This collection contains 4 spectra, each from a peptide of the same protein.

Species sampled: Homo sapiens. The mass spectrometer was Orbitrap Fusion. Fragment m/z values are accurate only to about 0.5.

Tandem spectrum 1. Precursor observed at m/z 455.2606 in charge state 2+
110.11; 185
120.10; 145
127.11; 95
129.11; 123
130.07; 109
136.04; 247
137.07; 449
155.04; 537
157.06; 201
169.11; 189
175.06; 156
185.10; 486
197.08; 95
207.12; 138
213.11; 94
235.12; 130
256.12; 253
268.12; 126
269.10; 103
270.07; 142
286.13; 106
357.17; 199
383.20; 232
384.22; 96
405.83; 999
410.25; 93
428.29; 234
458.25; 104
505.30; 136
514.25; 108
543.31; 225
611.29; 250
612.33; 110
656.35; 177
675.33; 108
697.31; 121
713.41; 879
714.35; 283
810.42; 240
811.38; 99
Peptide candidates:
1) VPGIDATTK[+8.0142], probability 99%
Fragment assignments: y1-H2O (137.07), y1 (155.04), a2 (169.11), b2 (197.08), y2 (256.12), y3 (357.17), y8++ (405.83), y4-H2O (410.25), y4 (428.29), y5 (543.31), y6 (656.35), y7 (713.41), y7 isotope (714.35), y8 (810.42), y8 isotope (811.38)

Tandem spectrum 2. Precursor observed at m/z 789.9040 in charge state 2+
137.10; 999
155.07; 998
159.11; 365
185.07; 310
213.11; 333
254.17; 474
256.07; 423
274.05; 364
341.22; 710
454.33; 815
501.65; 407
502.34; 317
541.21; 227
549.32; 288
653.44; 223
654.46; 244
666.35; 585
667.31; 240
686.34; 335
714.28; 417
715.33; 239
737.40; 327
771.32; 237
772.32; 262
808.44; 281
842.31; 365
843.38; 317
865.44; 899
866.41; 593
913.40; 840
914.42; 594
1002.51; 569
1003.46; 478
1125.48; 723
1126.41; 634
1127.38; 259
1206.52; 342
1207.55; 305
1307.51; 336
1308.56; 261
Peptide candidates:
1) GSEVGFHGAAPDISVK[+8.0142], probability 99%
Fragment assignments: y1-H2O (137.10), y1 (155.07), y2 (254.17), b3-H2O (256.07), b3 (274.05), y3 (341.22), y4 (454.33), y10++ (501.65), a6 (549.32), y13++ (653.44), b14-H2O++ (654.46), y6 (666.35), y6 isotope (667.31), a7 (686.34), b7 (714.28), b7 isotope (715.33), y7 (737.40), b8 (771.32), y8 (808.44), b9 (842.31), y9 (865.44), y9 isotope (866.41), b10 (913.40), b10 isotope (914.42), y10 (1002.51), b12 (1125.48), b12 isotope (1126.41), y12 (1206.52), y12 isotope (1207.55)

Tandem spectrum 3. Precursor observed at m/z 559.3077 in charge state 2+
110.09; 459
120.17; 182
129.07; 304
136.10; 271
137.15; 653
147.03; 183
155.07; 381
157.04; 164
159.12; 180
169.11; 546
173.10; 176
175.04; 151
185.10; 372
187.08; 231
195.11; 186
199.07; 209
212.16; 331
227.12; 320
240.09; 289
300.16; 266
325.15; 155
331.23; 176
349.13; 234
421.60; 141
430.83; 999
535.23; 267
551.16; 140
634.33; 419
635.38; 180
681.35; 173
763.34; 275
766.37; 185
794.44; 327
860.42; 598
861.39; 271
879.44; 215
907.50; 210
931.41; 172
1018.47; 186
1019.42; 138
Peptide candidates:
1) VSAPEVSVGHK[+8.0142], probability 98%
Fragment assignments: H immonium (110.09), y1-H2O (137.15), y1 (155.07), a2 (159.12), b2-H2O (169.11), b2 (187.08), b3-H2O (240.09), y3-H2O (331.23), y3 (349.13), y8++ (430.83), y5 (535.23), y6 (634.33), y6 isotope (635.38), y7 (763.34), y8 (860.42), y8 isotope (861.39), y9 (931.41), y10 (1018.47), y10 isotope (1019.42)

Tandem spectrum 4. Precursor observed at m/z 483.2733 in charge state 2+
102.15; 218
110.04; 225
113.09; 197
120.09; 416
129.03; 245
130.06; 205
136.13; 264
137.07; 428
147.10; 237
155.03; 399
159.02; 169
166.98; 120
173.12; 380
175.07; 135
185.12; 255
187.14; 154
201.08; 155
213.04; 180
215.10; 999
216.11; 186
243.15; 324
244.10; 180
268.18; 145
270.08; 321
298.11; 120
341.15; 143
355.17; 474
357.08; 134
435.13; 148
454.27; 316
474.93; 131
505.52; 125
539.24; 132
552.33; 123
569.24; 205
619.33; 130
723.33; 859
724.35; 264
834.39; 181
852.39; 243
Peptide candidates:
1) LEGPDVSLK[+8.0142], probability 99%
Fragment assignments: y1-H2O (137.07), y1 (155.03), a2 (215.10), b2 (243.15), y2 (268.18), y3 (355.17), y4 (454.27), y5 (569.24), y7 (723.33), y7 isotope (724.35), y8-H2O (834.39), y8 (852.39)

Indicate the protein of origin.
Neuroblast differentiation-associated protein AHNAK (AHNAK, Q09666).